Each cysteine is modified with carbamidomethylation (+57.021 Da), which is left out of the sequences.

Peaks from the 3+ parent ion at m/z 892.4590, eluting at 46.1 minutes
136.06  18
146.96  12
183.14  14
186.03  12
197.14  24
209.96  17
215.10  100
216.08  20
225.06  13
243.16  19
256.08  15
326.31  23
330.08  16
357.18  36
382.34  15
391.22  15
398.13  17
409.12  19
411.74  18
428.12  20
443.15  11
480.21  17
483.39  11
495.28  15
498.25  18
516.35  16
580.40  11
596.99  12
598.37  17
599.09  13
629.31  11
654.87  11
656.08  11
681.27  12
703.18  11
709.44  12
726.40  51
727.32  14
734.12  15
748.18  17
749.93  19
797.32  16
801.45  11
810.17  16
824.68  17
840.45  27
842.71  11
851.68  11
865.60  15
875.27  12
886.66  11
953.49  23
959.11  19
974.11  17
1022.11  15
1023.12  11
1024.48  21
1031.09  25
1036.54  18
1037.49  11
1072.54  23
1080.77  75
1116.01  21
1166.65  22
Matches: {"EITTAVNTNIHDENVAINPSNAPLK": "secure, 99%"}
Molecular formula: C114H187N33O41 | Theoretical neutral mass: 2674.3562 Da | Share of listed intensity explained: 45% | Measured neutral mass: 2674.355 Da
Explained peaks:
- y1, 146.96
- a2, 215.10
- b2-H2O, 225.06
- b2 or y2-NH3, 243.16
- y3, 357.18
- y4 or b4-NH3, 428.12
- b5-H2O, 498.25
- b5, 516.35
- y6, 629.31
- y7, 726.40
- y7 13C, 727.32
- y15²⁺, 810.17
- y8, 840.45
- prec-H2O³⁺, 886.66
- y9, 953.49
- y18²⁺, 974.11
- y10 or b19²⁺, 1024.48
- y19²⁺, 1031.09
- y20²⁺, 1080.77
- y22²⁺, 1166.65

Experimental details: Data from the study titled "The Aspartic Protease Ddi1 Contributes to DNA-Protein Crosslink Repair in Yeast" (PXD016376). This one is from Saccharomyces cerevisiae. Sample conditions: material: chromatin fraction. Enzyme used for proteolysis: trypsin. Acquisition: HCD on Orbitrap Fusion. Fragment masses are of low resolution, good to about 0.5 m/z.